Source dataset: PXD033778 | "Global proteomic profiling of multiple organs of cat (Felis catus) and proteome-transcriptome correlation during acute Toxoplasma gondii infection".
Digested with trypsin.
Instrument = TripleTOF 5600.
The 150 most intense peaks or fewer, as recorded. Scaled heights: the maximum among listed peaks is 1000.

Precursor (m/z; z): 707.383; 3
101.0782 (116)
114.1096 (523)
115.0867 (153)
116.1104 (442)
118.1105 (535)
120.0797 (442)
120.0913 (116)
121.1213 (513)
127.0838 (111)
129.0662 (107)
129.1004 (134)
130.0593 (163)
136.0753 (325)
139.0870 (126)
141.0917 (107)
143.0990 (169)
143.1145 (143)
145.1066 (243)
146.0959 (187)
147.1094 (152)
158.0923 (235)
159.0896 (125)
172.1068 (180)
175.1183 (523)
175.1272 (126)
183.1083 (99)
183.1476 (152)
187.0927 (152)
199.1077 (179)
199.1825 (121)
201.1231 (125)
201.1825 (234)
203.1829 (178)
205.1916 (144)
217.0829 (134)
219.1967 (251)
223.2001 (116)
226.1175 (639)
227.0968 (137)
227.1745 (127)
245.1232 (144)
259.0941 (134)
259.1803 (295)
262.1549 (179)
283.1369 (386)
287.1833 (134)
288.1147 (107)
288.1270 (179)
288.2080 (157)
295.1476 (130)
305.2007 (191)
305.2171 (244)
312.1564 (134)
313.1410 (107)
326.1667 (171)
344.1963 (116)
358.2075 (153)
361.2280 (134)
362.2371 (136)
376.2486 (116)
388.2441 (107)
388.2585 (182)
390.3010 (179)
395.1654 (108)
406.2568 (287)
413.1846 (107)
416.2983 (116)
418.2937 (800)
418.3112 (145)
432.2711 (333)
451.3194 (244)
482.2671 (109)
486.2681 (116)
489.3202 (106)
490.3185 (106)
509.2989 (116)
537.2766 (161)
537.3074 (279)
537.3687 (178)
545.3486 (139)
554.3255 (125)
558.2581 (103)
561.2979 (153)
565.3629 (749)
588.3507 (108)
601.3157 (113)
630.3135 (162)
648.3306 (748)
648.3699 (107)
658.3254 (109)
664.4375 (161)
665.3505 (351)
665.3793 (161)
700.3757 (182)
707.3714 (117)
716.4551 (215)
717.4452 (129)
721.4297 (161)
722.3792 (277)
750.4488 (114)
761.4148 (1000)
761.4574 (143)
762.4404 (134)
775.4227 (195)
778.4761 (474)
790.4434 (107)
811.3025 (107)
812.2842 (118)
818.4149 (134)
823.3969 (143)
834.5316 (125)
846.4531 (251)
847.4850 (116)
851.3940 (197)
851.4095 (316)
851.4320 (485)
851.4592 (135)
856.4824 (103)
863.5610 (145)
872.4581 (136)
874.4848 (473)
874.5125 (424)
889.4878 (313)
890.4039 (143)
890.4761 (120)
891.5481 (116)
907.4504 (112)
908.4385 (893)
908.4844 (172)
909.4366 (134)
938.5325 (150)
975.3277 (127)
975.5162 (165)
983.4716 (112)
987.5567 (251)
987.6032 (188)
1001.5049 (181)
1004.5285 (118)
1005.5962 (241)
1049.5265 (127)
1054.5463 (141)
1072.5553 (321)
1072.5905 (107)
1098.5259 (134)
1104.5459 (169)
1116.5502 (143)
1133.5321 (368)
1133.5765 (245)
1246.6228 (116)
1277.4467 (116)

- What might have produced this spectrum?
  (itraq8)-TMQGEGPQLLLSEAVSR - confident, 99%

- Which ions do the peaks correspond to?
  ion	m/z
y7	761.4148
b6	908.4385
y6	648.3306
reporter ion	118.1105
reporter ion	114.1096
y1	175.1183
reporter ion	121.1213
b5	851.4320
reporter ion	116.1104
y8	874.5125
b3	665.3505
b1	406.2568
b2	537.3074
b4	722.3792
b8	1133.5765
y1-NH3	158.0923
y3-H2O^2	172.1068
y2	262.1549
y6-H2O	630.3135
y5	561.2979
y2-NH3	245.1232
b8-NH3	1116.5502
b6+i	909.4366
y3-NH3	344.1963
a2	509.2989
b9	1246.6228
y8-H2O	856.4824

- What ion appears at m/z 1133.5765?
  m/z 1133.5765: b8, the first 8 residues (TMQGEGPQ), charge 1+.

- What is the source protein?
  Large proline-rich protein BAG6 (BAG6, A0ABI7ZFA7), residues 1086 to 1102.